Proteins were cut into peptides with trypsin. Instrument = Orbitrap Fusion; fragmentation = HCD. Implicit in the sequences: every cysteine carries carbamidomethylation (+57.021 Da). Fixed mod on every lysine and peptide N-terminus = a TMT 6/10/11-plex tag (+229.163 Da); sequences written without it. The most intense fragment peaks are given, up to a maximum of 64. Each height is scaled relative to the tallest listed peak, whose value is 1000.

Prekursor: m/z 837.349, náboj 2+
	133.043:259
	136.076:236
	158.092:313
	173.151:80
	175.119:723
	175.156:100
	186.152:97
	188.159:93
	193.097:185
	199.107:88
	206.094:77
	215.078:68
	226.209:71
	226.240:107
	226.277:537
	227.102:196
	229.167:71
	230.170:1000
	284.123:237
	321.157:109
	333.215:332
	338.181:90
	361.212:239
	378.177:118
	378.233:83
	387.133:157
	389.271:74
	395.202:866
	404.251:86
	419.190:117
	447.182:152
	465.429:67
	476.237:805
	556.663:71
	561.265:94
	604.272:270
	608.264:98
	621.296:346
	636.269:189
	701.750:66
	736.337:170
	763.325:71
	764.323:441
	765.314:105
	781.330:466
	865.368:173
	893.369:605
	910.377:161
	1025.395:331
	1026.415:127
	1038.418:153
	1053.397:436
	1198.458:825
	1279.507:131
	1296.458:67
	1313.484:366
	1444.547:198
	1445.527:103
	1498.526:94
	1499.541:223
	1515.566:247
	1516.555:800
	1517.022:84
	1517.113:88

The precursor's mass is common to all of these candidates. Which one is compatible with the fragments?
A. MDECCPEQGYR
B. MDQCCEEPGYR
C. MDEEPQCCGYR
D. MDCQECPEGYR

MDCQECPEGYR, labeled D. Series b and y, matched ions: 9 for A, 12 for B, 8 for C and 16 for D.

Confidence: 99%
Peak labels: 133.04 imm C(cam), 136.08 imm Y, 158.09 y1-NH3, 175.12 y1, 199.11 internal PE-CO, 227.10 internal PE, 230.17 cleaved tag, 284.12 internal PEG, 321.16 y2-NH3, 333.22 a1, 338.18 y2, 361.21 b1, 378.18 y3-NH3, 387.13 internal ECP, 395.20 y3, 447.18 y7-NH3(2+), 476.24 b2, 604.27 y5-NH3, 608.26 a3, 621.30 y5, 636.27 b3, 763.33 y6-H2O, 764.32 b4, 781.33 y6, 865.37 a5, 893.37 b5, 910.38 y7, 1038.42 y8, 1053.40 b6, 1198.46 y9, 1279.51 b8, 1296.46 y10-NH3, 1313.48 y10